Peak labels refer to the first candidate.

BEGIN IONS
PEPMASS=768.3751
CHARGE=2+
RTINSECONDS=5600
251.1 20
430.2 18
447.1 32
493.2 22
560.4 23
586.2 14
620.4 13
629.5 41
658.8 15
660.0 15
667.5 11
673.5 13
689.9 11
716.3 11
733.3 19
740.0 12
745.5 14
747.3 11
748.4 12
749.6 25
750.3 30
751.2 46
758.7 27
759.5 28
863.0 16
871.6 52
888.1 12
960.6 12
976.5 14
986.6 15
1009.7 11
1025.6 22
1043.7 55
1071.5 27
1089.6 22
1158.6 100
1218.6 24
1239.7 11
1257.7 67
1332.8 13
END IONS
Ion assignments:
ion	m/z
a2	251.1
y4-NH3	430.2
y4	447.1
b4	493.2
y5	560.4
y12-H2O(2+)	620.4
y12(2+)	629.5
y6	673.5
b7-H2O	748.4
prec-H2O(2+)	759.5
y8	871.6
b9	976.5
y9	986.6
y10-H2O	1025.6
y10	1043.7
b10	1089.6
y11	1158.6
b11	1218.6
y12-H2O	1239.7
y12	1257.7
b12	1332.8
Best candidate: FMVDGDTPLIENGK
Certainty: 0.99
Elemental formula: C67H106N16O23S
Calculated monoisotopic mass: 1534.7337 Da
Mass error: +1.2 ppm
Explained intensity: 65%
Backbone bonds with an ion: 10 of 13
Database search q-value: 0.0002
Organism: Canis lupus
Neutral mass: 1534.736 Da
Order taken from the database: F1-M2, T7-P8, G13-K14

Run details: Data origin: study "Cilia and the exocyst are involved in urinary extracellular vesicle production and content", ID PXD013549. Organism of origin: Canis lupus familiaris. Experimental condition: strain: MDCK; material: extracellular vesicles from conditioned medium; medium: MEM with 5% exosome-depleted FBS; extract: ultracentrifugation pellet, tryptic digest. Proteins were cut into peptides with trypsin. Tandem mass spectra were obtained on LTQ Orbitrap Elite. Fragment tolerance: 0.5 m/z.